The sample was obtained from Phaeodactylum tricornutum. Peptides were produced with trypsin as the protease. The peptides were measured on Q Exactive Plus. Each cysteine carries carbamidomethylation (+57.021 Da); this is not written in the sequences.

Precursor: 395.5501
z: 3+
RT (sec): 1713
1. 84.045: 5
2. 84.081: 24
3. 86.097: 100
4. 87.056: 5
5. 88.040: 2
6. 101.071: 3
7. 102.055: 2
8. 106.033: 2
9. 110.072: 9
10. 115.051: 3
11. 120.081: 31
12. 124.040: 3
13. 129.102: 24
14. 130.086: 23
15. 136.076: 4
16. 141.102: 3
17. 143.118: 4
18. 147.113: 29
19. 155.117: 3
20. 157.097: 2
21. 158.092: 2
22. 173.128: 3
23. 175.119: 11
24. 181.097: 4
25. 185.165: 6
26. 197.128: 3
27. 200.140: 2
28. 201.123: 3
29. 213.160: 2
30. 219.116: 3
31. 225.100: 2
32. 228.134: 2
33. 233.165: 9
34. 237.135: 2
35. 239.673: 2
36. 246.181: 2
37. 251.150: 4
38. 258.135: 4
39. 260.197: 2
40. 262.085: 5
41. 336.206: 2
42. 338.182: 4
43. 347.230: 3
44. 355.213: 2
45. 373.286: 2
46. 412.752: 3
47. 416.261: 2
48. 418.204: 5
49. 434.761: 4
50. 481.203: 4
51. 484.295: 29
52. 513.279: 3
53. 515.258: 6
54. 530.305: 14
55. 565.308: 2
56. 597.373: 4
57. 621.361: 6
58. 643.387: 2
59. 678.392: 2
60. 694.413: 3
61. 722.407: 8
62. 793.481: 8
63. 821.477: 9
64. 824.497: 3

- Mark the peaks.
  84.081: K-NH3 immonium | 86.097: L/I immonium | 87.056: a2 | 110.072: H immonium | 115.051: b2 | 129.102: y1-H2O | 130.086: y1-NH3 | 147.113: y1 | 228.134: int GGI | 260.197: y2 | 262.085: b3 | 338.182: int ISH | 373.286: y3 | 412.752: y8²⁺ | 597.373: y5 | 824.497: y8

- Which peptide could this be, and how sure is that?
  GGM[Oxidation]VGGISHLLK
Certainty: 90%

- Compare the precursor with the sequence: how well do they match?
  -8.3 ppm, based on a calculated m/z of 395.5534.

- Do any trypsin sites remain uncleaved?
  Zero missed sites.

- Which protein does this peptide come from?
  acetyl-CoA C-acyltransferase (PTTT1_LOCUS8188, A0A8J9SFU2), residues 174 to 185.